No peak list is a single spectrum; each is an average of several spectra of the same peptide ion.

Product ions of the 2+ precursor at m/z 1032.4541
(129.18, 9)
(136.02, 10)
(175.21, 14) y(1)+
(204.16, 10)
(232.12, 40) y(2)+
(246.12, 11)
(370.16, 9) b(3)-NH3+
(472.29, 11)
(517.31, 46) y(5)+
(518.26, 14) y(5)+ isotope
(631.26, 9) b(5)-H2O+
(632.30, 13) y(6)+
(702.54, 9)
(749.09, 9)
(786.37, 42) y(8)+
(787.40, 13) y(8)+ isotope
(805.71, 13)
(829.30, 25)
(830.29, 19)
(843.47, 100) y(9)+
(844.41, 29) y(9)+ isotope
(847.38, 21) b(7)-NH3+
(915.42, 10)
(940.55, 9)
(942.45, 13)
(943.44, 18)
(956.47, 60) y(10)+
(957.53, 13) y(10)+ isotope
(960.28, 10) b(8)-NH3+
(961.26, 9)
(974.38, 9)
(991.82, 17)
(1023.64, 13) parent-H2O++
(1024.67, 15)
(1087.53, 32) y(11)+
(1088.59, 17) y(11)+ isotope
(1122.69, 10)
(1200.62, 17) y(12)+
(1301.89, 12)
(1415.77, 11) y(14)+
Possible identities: {"QEEM(ox)DNTLMLGPGDGLDGR": "99%"}
Modifications: oxidation on M4; Calculated mass: 2062.8936 Da; Explained intensity: 68%; Cleavages seen: 10 of 18

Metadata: Sample origin: Zea mays. Precursor fragmentation: HCD. Expect fragment mass errors of up to 0.5 m/z.